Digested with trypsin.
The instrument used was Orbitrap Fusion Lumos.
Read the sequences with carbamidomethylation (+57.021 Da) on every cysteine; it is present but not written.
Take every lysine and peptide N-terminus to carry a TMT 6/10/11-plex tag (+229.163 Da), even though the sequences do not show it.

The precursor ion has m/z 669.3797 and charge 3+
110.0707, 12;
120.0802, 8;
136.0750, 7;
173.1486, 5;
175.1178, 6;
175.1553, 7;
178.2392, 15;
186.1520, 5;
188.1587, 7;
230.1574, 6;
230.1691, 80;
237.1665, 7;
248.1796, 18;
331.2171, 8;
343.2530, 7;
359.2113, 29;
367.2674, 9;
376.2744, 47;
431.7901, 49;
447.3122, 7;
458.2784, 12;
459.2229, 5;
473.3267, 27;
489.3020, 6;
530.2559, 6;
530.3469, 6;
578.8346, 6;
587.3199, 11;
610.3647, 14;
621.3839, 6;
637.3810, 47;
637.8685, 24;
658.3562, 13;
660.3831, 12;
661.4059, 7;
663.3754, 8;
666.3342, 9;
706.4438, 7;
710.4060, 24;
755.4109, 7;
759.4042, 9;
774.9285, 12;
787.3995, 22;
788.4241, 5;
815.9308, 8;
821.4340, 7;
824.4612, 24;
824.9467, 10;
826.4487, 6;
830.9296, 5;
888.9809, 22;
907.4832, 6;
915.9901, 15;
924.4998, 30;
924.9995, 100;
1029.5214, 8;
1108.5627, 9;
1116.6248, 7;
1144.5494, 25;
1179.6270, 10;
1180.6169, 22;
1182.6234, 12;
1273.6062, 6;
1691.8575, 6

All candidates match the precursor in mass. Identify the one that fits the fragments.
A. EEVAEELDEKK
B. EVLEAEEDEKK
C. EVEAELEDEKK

It's C: EVEAELEDEKK.

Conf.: near certain
Marked peaks: 376.2744 -> y1 | 367.2674 -> y2 2+ | 431.7901 -> y3 2+ | 489.3020 -> y4 2+ | 610.3647 -> y6 2+ | 710.4060 -> y8 2+ | 774.9285 -> y9 2+ | 824.4612 -> y10 2+ | 359.2113 -> b1 | 458.2784 -> b2 | 587.3199 -> b3 | 658.3562 -> b4 | 787.3995 -> b5 | 1029.5214 -> b7 | 1144.5494 -> b8 | 1273.6062 -> b9 | 815.9308 -> b10 2+ | 331.2171 -> a1 | 759.4042 -> a5 | 663.3754 -> precursor-H2O 3+ | 230.1691 -> cleaved tag